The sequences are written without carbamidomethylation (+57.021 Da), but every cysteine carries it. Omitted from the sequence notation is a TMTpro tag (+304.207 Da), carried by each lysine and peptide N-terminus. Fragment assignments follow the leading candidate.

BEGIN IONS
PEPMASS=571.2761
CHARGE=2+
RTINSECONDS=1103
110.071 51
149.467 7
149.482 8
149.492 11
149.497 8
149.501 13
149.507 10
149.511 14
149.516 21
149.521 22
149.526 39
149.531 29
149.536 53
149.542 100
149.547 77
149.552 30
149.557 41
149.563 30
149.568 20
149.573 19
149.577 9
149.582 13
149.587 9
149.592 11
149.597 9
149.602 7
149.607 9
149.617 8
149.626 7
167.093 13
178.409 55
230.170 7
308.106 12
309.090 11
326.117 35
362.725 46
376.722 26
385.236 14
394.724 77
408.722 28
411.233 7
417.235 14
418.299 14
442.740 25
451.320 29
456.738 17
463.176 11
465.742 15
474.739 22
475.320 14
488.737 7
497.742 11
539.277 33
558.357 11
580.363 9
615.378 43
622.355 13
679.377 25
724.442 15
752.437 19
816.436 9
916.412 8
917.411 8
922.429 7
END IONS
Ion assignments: {"H immonium": 110.071, "y2-H2O": 308.106, "y2": 326.117, "b5++": 408.722, "b1": 418.299, "y3": 463.176, "b2": 475.320, "b6++": 488.737, "prec-CH4SO++": 539.277, "b3-CH4SO": 558.357, "b4-CH4SO": 615.378, "b3": 622.355, "b4": 679.377, "b5-CH4SO": 752.437, "b5": 816.436}
Candidate: LGM(ox)GHCF
Confidence in the match: 85%
Other contenders: anything else [15%]
Modifications: oxidation on M3
Monoisotopic mass: 1140.5381 Da
Share of listed intensity explained: 23%
Bond coverage: 6 of 6
Termini: one end was not made by the enzyme

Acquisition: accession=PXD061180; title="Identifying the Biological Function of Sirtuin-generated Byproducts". The sample under study is from Homo sapiens. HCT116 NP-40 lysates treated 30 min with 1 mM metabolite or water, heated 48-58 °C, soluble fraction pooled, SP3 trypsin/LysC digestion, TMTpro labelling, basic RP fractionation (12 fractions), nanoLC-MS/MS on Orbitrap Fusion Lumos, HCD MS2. Sample details: strain: HCT116; material: cell lysate; extract: soluble fraction after 48-58 °C heat gradient; multiplexed treatments: water control, O-acetyl-ADP-ribose, ADP-ribose, nicotinamide, NAD, AMP (1 mM each). Proteins were digested with trypsin. Precursors were fragmented using HCD; instrument: Orbitrap Fusion Lumos.